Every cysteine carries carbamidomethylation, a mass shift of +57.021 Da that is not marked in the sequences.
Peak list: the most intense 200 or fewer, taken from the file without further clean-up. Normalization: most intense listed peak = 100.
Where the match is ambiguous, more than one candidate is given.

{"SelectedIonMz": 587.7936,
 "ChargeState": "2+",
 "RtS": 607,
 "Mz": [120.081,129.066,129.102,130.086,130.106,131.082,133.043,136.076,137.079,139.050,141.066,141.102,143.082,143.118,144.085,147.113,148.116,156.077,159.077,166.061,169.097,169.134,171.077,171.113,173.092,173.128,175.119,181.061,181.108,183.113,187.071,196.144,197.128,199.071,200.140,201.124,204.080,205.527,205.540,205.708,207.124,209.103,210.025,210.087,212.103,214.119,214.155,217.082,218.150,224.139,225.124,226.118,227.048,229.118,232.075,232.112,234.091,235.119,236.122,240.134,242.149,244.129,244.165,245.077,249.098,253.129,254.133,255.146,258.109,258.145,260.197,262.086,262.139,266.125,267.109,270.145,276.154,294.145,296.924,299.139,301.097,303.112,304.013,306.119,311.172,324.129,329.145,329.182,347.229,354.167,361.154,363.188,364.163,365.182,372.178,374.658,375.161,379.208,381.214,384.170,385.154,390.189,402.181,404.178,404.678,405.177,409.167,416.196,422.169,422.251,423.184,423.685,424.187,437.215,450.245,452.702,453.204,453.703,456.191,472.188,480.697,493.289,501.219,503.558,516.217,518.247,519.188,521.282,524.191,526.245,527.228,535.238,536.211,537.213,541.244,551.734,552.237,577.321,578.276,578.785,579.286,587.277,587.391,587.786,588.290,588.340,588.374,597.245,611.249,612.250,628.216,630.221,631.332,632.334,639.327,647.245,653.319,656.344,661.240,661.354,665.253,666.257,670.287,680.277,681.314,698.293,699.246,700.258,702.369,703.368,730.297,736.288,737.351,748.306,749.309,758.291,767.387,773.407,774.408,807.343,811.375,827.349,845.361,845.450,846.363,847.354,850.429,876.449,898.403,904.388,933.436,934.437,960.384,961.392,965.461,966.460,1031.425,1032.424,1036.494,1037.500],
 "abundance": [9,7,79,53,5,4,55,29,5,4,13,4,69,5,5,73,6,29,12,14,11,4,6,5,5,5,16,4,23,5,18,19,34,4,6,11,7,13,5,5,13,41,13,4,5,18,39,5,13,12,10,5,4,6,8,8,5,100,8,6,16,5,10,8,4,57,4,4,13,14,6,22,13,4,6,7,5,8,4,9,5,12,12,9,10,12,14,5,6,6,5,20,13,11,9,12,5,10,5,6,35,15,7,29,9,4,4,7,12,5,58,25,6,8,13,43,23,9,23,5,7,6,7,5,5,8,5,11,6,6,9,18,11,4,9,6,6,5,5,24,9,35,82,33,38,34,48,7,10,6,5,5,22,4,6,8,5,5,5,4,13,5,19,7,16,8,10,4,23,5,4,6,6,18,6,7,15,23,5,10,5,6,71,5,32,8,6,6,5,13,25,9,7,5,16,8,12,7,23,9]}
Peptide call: QLCAALQHPH
Conf.: almost certain, 99%
Modified residues: only the fixed ones
Elemental formula: C50H79N17O14S
Monoisotopic mass: 1173.5713 Da
Intensity explained: 24%
Source protein: NACHT, LRR and PYD domains-containing protein 9 (NLRP9, Q7RTR0)
Location: 875-884
Precursor neutral mass: 1173.573 Da
Peak identities: 133.043 immonium C(cam); 156.077 y1; 214.155 a2; 224.139 b2-H2O; 225.124 b2-NH3; 235.119 y2-H2O; 236.122 y2-H2O isotope; 242.149 b2; 253.129 y2; 254.133 y2 isotope; 303.112 CAA internal; 372.178 y3-H2O; 379.208 LQH internal; 384.170 b3-H2O; 385.154 b3-NH3; 390.189 y3; 402.181 b3; 416.196 LCAA internal; 450.245 ALQH internal; 456.191 b4-NH3; 501.219 y4-NH3; 518.247 y4; 526.245 b5-H2O; 527.228 b5-NH3; 578.785 precursor-H2O++; 579.286 precursor-H2O++ isotope; 631.332 y5; 632.334 y5 isotope; 639.327 b6-H2O; 702.369 y6; 703.368 y6 isotope; 767.387 b7-H2O; 773.407 y7; 774.408 y7 isotope; 933.436 y8; 934.437 y8 isotope

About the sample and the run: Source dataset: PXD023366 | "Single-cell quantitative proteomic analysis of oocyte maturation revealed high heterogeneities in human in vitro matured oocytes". The sample originates from Homo sapiens. Conditions of this sample: material: oocyte (single cell); time: metaphase II; treatment: in vivo maturation. The digestion used trypsin. Fragmentation by HCD; spectra measured on Q Exactive HF.